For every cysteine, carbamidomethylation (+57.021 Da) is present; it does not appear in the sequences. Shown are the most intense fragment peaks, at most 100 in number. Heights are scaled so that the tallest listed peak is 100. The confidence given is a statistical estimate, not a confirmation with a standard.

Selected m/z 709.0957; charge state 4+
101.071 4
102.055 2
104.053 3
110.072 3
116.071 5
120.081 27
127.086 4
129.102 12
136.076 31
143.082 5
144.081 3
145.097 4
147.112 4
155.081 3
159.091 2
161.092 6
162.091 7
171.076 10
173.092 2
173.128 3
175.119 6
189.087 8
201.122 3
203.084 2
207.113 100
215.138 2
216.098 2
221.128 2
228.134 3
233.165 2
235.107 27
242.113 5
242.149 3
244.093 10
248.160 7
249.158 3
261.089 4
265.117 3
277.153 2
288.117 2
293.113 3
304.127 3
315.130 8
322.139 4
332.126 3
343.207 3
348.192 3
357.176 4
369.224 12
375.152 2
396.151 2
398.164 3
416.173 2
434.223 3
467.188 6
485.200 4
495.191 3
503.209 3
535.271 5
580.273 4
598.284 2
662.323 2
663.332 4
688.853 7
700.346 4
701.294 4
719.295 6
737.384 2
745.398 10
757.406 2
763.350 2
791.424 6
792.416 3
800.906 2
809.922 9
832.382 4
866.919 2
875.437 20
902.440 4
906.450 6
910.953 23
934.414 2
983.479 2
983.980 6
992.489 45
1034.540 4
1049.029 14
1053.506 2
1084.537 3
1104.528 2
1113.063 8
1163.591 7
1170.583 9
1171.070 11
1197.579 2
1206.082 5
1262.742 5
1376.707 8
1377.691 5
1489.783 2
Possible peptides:
  SFSTADGAIYAMEINVEKDKQTGETK (confident, 99%)
Modifications: none
Chemical formula: C121H193N31O45S
Mass error: +1.7 ppm
Explained intensity: 79%
Protein: Isoform 7 of PALM2-AKAP2 fusion protein (Pakap, O54931-7)
Fragment matches:
ion	m/z
a(2)+	207.113
y(17)++	992.489
imm Y	136.076
imm F	120.081
b(2)+	235.107
y(16)++	910.953
y(15)++	875.437
y(18)++	1049.029
y(1)-H2O+	129.102
ST-H2O internal	171.076
y(13)++	745.398
ADG internal	244.093
y(14)++	809.922
y(21)++	1170.583
ADGA internal	315.130
y(20)++	1113.063
y(12)+	1376.707
ST internal	189.087
y(12)++	688.853
y(2)+	248.160
y(10)+	1163.591
y(17)-NH3++	983.980
ST-CO internal	161.092
y(8)+	906.450
b(8)-H2O+	719.295
y(7)+	791.424
y(22)++	1206.082
y(2)-NH3++	116.071
y(5)+	535.271
y(9)+	1034.540
b(3)+	322.139
ME internal	261.089
imm Q	101.071
y(1)+	147.112
TA-CO internal	145.097
y(6)+	663.332
y(16)-NH3++	902.440
b(9)-H2O+	832.382
EIN internal	357.176
YAME internal	495.191
AME internal	332.126
GAI internal	242.149
IY-CO internal	249.158
y(19)++	1084.537
y(4)+	434.223
imm M	104.053
b(3)-H2O+	304.127
AIY internal	348.192
TA-H2O internal	155.081
IN internal	228.134
TA internal	173.092
y(13)+	1489.783
imm E	102.055
y(14)-H2O++	800.906
STAD internal	375.152
y(22)-NH3++	1197.579
AM internal	203.084
y(17)-H2O++	983.479
y(15)-NH3++	866.919
TAD internal	288.117
IY internal	277.153
y(20)-NH3++	1104.528

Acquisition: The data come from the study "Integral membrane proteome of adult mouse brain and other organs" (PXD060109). The sample material stems from Mus musculus. Conditions of this sample: genotype: wild type; material: forebrain; extract: integral membrane fraction (carbonate-extracted); time: adult. The peptides come from proteins digested with trypsin.